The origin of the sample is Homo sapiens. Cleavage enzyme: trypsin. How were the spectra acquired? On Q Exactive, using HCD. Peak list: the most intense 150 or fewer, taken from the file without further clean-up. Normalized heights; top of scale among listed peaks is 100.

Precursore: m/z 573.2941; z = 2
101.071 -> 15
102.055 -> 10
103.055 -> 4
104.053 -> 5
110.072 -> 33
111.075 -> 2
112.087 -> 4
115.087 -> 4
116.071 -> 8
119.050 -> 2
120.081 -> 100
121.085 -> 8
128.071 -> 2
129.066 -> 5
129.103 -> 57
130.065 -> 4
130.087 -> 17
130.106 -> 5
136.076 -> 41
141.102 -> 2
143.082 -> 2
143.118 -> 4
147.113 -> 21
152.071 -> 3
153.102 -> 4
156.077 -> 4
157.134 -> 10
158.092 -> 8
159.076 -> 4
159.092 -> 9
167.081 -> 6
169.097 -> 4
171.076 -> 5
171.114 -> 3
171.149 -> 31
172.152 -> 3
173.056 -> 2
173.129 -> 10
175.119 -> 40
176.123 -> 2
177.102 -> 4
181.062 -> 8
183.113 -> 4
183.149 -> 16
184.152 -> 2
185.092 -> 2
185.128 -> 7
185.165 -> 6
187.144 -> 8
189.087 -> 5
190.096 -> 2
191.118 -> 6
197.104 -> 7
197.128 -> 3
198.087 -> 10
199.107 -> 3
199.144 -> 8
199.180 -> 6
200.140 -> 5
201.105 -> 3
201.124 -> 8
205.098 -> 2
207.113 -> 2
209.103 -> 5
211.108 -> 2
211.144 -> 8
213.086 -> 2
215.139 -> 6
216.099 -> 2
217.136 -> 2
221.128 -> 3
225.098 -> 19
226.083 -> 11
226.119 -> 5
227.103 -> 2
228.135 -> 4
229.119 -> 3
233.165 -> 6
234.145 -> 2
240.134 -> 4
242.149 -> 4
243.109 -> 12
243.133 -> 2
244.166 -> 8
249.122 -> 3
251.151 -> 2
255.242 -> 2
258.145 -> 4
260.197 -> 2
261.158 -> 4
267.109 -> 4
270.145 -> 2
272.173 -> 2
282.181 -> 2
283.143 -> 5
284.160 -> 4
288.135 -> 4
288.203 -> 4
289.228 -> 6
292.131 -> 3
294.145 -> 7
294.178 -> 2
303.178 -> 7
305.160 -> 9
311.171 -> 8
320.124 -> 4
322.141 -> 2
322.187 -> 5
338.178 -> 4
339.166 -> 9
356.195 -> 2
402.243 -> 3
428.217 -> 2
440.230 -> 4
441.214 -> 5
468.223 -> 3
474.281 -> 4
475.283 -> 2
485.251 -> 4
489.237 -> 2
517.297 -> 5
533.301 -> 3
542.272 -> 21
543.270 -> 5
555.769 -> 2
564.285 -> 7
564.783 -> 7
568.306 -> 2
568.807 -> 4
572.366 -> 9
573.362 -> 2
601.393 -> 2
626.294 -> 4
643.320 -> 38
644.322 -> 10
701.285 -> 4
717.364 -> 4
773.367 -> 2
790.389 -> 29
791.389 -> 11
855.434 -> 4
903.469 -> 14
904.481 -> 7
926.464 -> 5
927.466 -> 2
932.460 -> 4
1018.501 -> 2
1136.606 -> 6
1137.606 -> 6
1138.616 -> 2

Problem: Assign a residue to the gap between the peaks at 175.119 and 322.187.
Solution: The peaks are 147.068 apart, matching phenylalanine (F) with residue mass 147.068.

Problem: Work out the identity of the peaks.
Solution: {"175.12": "y1", "322.19": "y2", "485.25": "y3", "542.27": "y4", "643.32": "y5", "790.39": "y6", "903.47": "y7", "243.11": "b2", "356.20": "b3", "158.09": "y1-NH3", "305.16": "y2-NH3", "468.22": "y3-NH3", "626.29": "y5-NH3", "773.37": "y6-NH3", "225.10": "b2-H2O", "226.08": "b2-NH3", "339.17": "b3-NH3", "101.07": "a1", "564.29": "p-H2O²⁺", "159.08": "internal TG", "200.14": "internal NL-CO", "221.13": "internal FT-CO", "228.14": "internal NL", "233.17": "internal LF-CO", "249.12": "internal FT", "261.16": "internal LF", "322.14": "internal TGY", "112.09": "immonium R-NH3", "120.08": "immonium F", "136.08": "immonium Y", "121.09": "immonium F M+1", "176.12": "y1 M+1", "543.27": "y4 M+1", "564.78": "p-H2O²⁺ M+1", "644.32": "y5 M+1", "791.39": "y6 M+1", "904.48": "y7 M+1"}

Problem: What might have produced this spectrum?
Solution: QNLFTGYFR
Certainty: 99%

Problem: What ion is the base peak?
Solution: m/z 120.081 is immonium F: the immonium ion of phenylalanine.

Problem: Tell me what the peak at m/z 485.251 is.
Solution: The signal at m/z 485.251 is annotated y3: the last 3 residues (YFR), charge 1+.

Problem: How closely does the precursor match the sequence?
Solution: The expected m/z is 573.2905, making the error +6.2 ppm.

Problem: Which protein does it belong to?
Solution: Transcription factor Gibbin (AHDC1, Q5TGY3), residues 833 to 841.